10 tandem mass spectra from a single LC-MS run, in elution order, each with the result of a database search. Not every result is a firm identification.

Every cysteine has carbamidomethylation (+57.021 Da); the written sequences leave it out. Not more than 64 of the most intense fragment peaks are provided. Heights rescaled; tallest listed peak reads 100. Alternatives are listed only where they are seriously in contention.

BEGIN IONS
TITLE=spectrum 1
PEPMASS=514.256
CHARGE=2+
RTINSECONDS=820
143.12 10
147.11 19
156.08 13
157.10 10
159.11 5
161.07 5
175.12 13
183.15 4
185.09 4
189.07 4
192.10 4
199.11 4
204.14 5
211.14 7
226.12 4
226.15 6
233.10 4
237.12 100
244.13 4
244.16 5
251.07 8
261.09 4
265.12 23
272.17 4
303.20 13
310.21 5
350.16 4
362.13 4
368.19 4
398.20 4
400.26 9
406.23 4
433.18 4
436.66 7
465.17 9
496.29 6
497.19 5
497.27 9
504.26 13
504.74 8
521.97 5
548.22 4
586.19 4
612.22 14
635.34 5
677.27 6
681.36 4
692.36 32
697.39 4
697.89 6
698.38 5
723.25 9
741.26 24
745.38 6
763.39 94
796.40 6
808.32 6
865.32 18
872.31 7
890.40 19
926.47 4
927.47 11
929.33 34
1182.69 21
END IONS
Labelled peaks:
237.12 a2
763.39 y9
692.36 y8
265.12 b2
147.11 y1
745.38 y9-H2O
635.34 y7
406.23 y4
926.47 y10
Peptide call: TYAGGTASATK
Conf.: 99%
Molecular formula: C43H70N12O17
From protein: Isoform 5 of Calpastatin (CAST, P20810-5)
Measured neutral mass: 1026.497 Da
Apparently also in the isolation window: VGMEDM[Oxidation]GHH, charge 2, m/z 514.70; its peaks: y1 156.08, b2 157.10, y3 350.16, y4 497.19, y5 612.22, y6 741.26, y8 929.33

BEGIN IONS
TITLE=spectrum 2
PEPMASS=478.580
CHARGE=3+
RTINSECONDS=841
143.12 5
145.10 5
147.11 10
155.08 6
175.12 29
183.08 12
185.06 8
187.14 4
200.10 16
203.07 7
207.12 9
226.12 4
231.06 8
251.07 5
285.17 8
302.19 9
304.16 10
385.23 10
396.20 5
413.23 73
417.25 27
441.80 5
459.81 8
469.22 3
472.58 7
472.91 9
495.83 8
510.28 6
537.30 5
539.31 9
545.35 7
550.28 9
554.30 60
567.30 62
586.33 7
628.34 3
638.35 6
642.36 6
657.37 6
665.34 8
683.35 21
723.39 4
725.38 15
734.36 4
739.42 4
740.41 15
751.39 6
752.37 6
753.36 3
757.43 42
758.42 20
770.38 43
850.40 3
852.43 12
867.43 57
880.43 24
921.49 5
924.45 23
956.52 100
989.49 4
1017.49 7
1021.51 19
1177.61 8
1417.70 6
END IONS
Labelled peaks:
413.23 b3
567.30 b5
554.30 y4
867.43 y7
770.38 y6
175.12 y1
417.25 y3
880.43 b8
924.45 y8
683.35 y5
1021.51 y9
852.43 a8
304.16 y2
385.23 a3
472.91 precursor-NH3+++
207.12 b3++
539.31 a5
550.28 b5-NH3
665.34 y5-H2O
285.17 b2
1017.49 b9
472.58 precursor-H2O+++
510.28 b4
155.08 PG internal
751.39 b7
752.37 y6-H2O
396.20 b3-NH3
989.49 a9
734.36 b7-NH3
226.12 QP internal
723.39 a7
850.40 y7-NH3
Peptide call: RQQPGPSEHIER
Conf.: 99%
Molecular formula: C59H96N22O20
From protein: Vasodilator-stimulated phosphoprotein (VASP, P50552)
Measured neutral mass: 1432.718 Da

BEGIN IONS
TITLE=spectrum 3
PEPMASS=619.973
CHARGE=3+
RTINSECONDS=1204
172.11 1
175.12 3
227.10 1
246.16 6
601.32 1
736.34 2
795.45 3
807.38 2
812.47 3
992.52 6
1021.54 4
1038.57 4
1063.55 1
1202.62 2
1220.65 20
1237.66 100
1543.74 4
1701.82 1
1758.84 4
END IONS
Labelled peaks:
1758.84 y17
1543.74 y14
175.12 y1
1701.82 y16
Peptide call: VGGTPSREQDAAQTDGLR
Conf.: 60%
Measured neutral mass: 1856.897 Da
Apparently also in the isolation window: QAPEPLRAEAR, charge 2, m/z 619.34; its peaks: y2 246.16, y7 812.47, b9 992.52, y9 1038.57, b10 1063.55

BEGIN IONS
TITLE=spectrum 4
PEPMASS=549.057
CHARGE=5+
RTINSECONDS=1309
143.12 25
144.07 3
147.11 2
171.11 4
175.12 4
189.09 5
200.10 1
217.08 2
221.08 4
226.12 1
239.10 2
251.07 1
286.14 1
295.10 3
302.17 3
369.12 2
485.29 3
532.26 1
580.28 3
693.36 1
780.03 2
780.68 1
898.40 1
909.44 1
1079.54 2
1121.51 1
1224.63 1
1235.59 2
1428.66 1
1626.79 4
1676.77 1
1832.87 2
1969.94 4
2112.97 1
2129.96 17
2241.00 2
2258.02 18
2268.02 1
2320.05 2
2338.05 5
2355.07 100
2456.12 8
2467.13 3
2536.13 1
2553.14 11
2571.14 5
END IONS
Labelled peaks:
2355.07 y20
143.12 a2
2258.02 y19
2129.96 y18
2553.14 y22-H2O
2456.12 y21
189.09 DT-CO internal
2338.05 y20-NH3
2571.14 y22
1969.94 y17
175.12 y1
171.11 b2
217.08 DT internal
2241.00 y19-NH3
1832.87 y16
226.12 PQ internal
1676.77 y15
1428.66 y13
286.14 b3
Peptide call: GIDTPQCHRFTGHCSCRPGVSGVR
Conf.: 90%
Molecular formula: C111H177N41O35S3
From protein: Laminin subunit beta-2 (LAMB2, P55268)
Measured neutral mass: 2740.249 Da

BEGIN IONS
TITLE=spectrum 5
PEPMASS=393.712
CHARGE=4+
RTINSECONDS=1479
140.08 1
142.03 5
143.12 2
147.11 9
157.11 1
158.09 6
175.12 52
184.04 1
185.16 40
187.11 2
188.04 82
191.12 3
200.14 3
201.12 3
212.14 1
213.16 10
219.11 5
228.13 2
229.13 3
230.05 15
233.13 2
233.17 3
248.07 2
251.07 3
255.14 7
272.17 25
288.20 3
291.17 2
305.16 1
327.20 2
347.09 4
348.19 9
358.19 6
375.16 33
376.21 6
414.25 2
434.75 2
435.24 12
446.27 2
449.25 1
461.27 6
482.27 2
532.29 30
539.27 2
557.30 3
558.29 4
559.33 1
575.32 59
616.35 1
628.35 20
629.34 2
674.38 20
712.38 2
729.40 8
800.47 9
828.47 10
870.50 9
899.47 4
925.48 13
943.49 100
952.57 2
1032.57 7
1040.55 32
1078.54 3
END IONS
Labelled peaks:
943.49 b8
175.12 y1
1040.55 b9
532.29 y4
272.17 y2
628.35 b5
925.48 b8-H2O
828.47 b7
800.47 a7
729.40 b6
255.14 y2-NH3
158.09 y1-NH3
201.12 TV internal
629.34 y5
712.38 b6-NH3
157.11 y1-H2O
Peptide call: TRRVDTVDPPYPR
Conf.: 99%
Molecular formula: C68H110N22O21
From protein: Vitronectin (VTN, P04004)
Measured neutral mass: 1570.819 Da

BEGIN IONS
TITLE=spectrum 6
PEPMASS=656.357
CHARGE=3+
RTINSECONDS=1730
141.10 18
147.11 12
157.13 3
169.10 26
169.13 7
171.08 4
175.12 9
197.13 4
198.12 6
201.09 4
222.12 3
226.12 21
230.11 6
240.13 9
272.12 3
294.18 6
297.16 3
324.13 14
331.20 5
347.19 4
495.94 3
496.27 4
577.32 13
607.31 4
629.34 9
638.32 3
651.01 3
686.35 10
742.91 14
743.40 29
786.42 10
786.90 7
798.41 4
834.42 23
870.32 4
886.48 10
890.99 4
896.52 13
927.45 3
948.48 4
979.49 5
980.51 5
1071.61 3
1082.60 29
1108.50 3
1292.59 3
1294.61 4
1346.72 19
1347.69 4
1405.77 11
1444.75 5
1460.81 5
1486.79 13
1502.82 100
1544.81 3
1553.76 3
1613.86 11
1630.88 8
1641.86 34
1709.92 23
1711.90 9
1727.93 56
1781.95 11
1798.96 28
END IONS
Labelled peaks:
1502.82 y13
1727.93 y15
743.40 y13-NH3++
1798.96 y16
169.10 b2
1709.92 y15-H2O
226.12 PQ internal
141.10 a2
742.91 y13-H2O++
896.52 y7
1781.95 y16-NH3
1405.77 y12
1613.86 y14-NH3
240.13 b3
175.12 y1
1630.88 y14
198.12 PQ-CO internal
607.31 PPSLPD internal
890.99 y16-H2O++
222.12 b3-H2O
297.16 APQ internal
Peptide call: APAPQPPSLPDRSPRPQR
Conf.: 90%
Molecular formula: C85H139N29O25
From protein: Synaptopodin (SYNPO, Q8N3V7)
Measured neutral mass: 1966.049 Da

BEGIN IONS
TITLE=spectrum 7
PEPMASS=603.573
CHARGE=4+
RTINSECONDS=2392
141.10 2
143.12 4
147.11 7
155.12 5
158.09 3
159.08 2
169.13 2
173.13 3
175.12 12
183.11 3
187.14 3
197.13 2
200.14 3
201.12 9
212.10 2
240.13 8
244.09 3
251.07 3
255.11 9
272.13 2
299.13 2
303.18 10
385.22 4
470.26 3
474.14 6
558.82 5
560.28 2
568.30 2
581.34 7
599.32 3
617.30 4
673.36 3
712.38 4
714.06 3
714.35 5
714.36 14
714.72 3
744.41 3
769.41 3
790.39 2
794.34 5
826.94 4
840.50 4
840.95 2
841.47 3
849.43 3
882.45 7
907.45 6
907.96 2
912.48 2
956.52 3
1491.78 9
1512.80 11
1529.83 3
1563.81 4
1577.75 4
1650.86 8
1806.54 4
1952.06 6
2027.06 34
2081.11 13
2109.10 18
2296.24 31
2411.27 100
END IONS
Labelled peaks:
2411.27 precursor
2027.06 y19
2296.24 y21
2109.10 b20
2081.11 a20
175.12 y1
1512.80 b13-NH3
303.18 y2
1491.78 y14-H2O
255.11 b2-NH3
1650.86 y16-NH3
581.34 b5
882.45 y9
907.45 y17-NH3++
714.35 y7
1563.81 y15-NH3
617.30 y6
385.22 b3
599.32 precursor-NH3++++
714.06 y20+++
1529.83 b13
744.41 b6
158.09 y1-NH3
673.36 y13-NH3++
197.13 PV internal
169.13 PV-CO internal
560.28 y5
159.08 SA internal
272.13 b2
568.30 y11++
212.10 PGG internal
840.95 b15-NH3++
Peptide call: DRIPVYSAFRAPRPAPGGAEQR
Conf.: 99%
Molecular formula: C106H167N35O30
From protein: Endonuclease domain-containing 1 protein (ENDOD1, O94919)
Measured neutral mass: 2410.263 Da

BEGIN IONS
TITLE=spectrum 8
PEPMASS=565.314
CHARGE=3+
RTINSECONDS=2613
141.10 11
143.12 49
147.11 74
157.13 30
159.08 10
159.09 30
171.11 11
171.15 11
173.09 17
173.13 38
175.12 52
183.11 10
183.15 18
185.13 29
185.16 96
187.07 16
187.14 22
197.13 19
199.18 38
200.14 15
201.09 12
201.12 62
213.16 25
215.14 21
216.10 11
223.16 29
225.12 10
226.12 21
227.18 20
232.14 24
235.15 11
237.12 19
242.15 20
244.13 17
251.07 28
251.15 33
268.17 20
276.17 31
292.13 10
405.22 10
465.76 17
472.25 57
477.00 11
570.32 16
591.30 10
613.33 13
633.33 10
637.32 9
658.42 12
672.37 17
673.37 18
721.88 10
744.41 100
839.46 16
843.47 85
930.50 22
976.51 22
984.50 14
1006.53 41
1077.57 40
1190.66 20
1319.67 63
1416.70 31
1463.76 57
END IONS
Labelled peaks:
744.41 y7
185.16 a2
843.47 y8
147.11 y1
1463.76 y13-H2O
1006.53 y9
1077.57 y10
213.16 b2
1190.66 y11
673.37 y6
405.22 IQY internal
Peptide call: VIQYLAYVASSHKSK
Conf.: 99%
Molecular formula: C78H124N20O22
From protein: Myosin-9 (MYH9, P35579)
Measured neutral mass: 1692.920 Da

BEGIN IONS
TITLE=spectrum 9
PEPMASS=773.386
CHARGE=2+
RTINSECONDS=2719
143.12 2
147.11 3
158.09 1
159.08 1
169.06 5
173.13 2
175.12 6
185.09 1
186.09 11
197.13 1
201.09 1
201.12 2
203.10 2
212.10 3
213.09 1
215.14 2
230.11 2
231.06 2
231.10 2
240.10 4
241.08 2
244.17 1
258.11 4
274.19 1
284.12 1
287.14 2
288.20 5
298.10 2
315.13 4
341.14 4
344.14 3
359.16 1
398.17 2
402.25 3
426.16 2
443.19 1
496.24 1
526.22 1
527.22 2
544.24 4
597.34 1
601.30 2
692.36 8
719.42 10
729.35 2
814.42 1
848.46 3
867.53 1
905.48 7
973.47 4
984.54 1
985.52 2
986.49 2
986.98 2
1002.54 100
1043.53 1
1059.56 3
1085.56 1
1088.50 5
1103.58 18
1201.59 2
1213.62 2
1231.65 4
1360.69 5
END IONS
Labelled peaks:
1002.54 y9
1103.58 y10
186.09 b2
719.42 y6
905.48 y8
175.12 y1
169.06 b2-NH3
1360.69 y12
544.24 b5
258.11 QE internal
1231.65 y11
315.13 b3
240.10 QE-H2O internal
848.46 y7
402.25 y3
212.10 QT-H2O internal
985.52 y9-NH3
230.11 QT internal
601.30 PGEGFI internal
298.10 b3-NH3
426.16 b4-NH3
287.14 a3
274.19 y2
526.22 b5-H2O
359.16 EQT internal
158.09 a2
284.12 PGE internal
443.19 b4
Peptide call: GQEQTPGEGFIQVR
Conf.: 99%
Molecular formula: C66H104N20O23
From protein: Gap junction alpha-5 protein (GJA5, P36382)
Measured neutral mass: 1544.757 Da

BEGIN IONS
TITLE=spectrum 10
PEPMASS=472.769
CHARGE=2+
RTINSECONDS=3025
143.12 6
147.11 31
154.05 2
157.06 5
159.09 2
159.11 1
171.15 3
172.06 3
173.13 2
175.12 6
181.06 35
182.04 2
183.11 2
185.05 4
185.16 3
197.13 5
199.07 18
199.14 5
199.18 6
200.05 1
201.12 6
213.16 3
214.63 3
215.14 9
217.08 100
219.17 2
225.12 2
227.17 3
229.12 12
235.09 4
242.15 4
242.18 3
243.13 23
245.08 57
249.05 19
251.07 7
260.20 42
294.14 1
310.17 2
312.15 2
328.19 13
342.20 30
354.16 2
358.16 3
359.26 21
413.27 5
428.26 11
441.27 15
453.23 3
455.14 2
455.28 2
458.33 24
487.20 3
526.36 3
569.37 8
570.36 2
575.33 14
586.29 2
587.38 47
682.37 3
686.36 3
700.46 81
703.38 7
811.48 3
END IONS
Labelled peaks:
217.08 a2
700.46 y6
245.08 b2
587.38 y5
260.20 y2
147.11 y1
342.20 LEV internal
458.33 y4
243.13 EL internal
359.26 y3
441.27 LEVV internal
328.19 EVV internal
229.12 EV internal
215.14 EL-CO internal
569.37 y5-H2O
201.12 EV-CO internal
199.14 VV internal
358.16 b3
487.20 b4
171.15 VV-CO internal
310.17 EVV-H2O internal
225.12 EL-H2O internal
Peptide call: DELEVVLK
Conf.: 99%
Molecular formula: C42H73N9O15
From protein: Neprilysin (MME, P08473)
Measured neutral mass: 943.523 Da

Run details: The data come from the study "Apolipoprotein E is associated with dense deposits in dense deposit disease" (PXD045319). The sample derives from Homo sapiens. Sample details: material: laser-microdissected glomeruli (FFPE kidney biopsy); clinical group: C3 glomerulonephritis. Enzyme used for proteolysis: trypsin.